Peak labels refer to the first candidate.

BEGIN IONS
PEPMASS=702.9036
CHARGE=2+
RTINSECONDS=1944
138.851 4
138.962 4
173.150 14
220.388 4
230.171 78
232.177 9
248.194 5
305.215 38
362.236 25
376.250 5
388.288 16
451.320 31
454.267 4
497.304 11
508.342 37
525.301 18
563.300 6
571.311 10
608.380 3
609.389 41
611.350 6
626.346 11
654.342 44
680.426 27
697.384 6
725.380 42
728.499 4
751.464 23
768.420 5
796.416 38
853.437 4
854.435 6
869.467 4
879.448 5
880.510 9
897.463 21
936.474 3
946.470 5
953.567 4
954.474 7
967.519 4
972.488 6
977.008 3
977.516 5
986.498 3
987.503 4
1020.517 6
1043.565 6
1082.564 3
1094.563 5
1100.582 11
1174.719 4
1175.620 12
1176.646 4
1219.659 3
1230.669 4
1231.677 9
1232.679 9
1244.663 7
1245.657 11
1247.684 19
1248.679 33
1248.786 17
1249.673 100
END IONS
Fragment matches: b3 654.342; b4 725.380; y3 609.389; cleaved tag 305.215; b5 796.416; y2 508.342; y1 451.320; y4 680.426; b1 362.236; y5 751.464; b6 897.463; b2 525.301; a2 497.304; a3 626.346; y6 880.510; y7 1043.565; a4 697.384; b6-H2O 879.448; a5 768.420; a6 869.467; b7-H2O 936.474
Proposed peptide: [TMTpro]-GYEAATGK[TMTpro] (prob. 99%)
Formula: C50[13C]14H103N11[15N]4O19; Theoretical neutral mass: 1403.7906 Da; Share of listed intensity explained: 48%; Precursor neutral mass: 1403.793 Da; Residues the ladder does not order: none

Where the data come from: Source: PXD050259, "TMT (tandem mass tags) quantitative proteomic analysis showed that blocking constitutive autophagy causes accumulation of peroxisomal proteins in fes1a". Sample: Arabidopsis thaliana. Sample conditions: material: seedlings; medium: MS solid medium. Protein cleavage by trypsin. For these measurements the instrument was Q Exactive HF and fragmentation was done by HCD.